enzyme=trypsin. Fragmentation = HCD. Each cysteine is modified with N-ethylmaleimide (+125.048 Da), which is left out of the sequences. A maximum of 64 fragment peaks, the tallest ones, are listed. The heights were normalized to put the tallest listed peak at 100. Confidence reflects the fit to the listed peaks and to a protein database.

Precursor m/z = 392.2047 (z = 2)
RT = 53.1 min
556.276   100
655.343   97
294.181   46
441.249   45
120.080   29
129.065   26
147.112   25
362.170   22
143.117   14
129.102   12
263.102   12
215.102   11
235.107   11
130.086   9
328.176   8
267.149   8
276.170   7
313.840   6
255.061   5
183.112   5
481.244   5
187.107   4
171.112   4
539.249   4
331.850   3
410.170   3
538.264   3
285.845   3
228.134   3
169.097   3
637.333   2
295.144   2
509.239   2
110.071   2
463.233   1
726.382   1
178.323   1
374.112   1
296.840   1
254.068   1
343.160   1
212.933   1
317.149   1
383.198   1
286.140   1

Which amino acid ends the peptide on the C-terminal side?
Lysine, written K.

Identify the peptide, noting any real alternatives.
GAVDFFK
Confidence: 99%
Alternatives: none in contention

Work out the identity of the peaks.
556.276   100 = y4
655.343   97 = y5
294.181   46 = y2
441.249   45 = y3
120.080   29 = imm F
129.065   26 = b2
147.112   25 = y1
362.170   22 = internal VDF
143.117   14 = internal AV-CO
129.102   12 = y1-H2O
263.102   12 = internal DF
215.102   11 = internal VD
235.107   11 = internal DF-CO
130.086   9 = y1-NH3
328.176   8 = y5++
267.149   8 = internal FF-CO
276.170   7 = y2-H2O
313.840   6 = ?
255.061   5 = ?
183.112   5 = ?
481.244   5 = ?
187.107   4 = internal VD-CO
171.112   4 = internal AV
539.249   4 = y4-NH3
331.850   3 = ?
410.170   3 = internal DFF
538.264   3 = y4-H2O
285.845   3 = ?
228.134   3 = b3
169.097   3 = ?
637.333   2 = y5-H2O
295.144   2 = internal FF
509.239   2 = internal VDFF
110.071   2 = ?
463.233   1 = ?
726.382   1 = y6
178.323   1 = ?
374.112   1 = ?
296.840   1 = ?
254.068   1 = ?
343.160   1 = b4
212.933   1 = ?
317.149   1 = ?
383.198   1 = parent-H2O++
286.140   1 = internal AVD